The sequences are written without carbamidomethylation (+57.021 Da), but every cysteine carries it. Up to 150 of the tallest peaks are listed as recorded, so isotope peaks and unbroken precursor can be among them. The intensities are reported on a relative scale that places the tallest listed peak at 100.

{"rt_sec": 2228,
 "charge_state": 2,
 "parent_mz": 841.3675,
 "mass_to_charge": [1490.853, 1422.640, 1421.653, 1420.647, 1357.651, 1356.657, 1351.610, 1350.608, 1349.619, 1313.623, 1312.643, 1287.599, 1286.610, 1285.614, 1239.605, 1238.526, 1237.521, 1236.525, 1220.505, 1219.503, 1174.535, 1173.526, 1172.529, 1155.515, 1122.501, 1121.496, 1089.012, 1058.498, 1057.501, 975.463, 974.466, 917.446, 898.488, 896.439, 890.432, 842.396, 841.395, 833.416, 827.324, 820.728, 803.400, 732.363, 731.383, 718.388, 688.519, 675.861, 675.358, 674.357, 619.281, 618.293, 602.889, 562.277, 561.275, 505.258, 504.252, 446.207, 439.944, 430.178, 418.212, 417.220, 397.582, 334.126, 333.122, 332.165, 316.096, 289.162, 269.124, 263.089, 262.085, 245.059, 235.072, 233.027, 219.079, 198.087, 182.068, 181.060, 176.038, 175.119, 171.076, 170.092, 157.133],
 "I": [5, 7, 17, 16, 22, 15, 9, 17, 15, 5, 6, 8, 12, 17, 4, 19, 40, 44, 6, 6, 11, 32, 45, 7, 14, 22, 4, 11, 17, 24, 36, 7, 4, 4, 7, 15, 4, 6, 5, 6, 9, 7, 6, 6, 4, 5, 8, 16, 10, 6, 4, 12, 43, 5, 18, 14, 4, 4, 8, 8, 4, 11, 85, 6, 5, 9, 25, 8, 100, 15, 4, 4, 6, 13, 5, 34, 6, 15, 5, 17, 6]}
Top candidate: NM(+15.99)AIDM(+15.99)GNEIGSQNR
Match confidence: secure
Modifications: oxidation on M2 and oxidation on M6
Molecular formula: C64H108N22O27S2
Calculated mass: 1680.7196 Da
Precursor mass error: +0.5 ppm
Bond coverage: 13 of 14
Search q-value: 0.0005
Precursor neutral mass: 1680.720 Da
Order not fixed by the main ion series: N1-M2
Peak identities: 175.119 y1, 198.087 b2-CH4SO, 219.079 int. M(+15.99)A, 245.059 b2-NH3, 262.085 b2, 263.089 b2 M+1, 269.124 b3-CH4SO, 289.162 y2, 316.096 b3-NH3, 332.165 int. M(+15.99)AI, 333.122 b3, 334.126 b3 M+1, 417.220 y3, 418.212 a4, 446.207 b4, 504.252 y4, 505.258 y4 M+1, 561.275 y5, 562.277 y5 M+1, 674.357 y6, 675.358 y6 M+1, 803.400 y7, 917.446 y8, 974.466 y9, 975.463 y9 M+1, 1057.501 y10-CH4SO, 1058.498 y10-CH4SO M+1, 1121.496 y10, 1122.501 y10 M+1, 1172.529 y11-CH4SO, 1173.526 y11-CH4SO M+1, 1174.535 y11-CH4SO M+2, 1219.503 y11-NH3, 1220.505 y11-NH3 M+1, 1236.525 y11, 1237.521 y11 M+1, 1238.526 y11 M+2, 1285.614 y12-CH4SO, 1286.610 y12-CH4SO M+1, 1349.619 y12, 1356.657 y13-CH4SO, 1357.651 y13-CH4SO M+1, 1420.647 y13, 1421.653 y13 M+1

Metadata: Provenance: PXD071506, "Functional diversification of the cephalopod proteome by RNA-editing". Species in the dataset: Homo sapiens and Doryteuthis pealeii. The digesting enzyme was trypsin. Instrument: Orbitrap Exploris 480, HCD.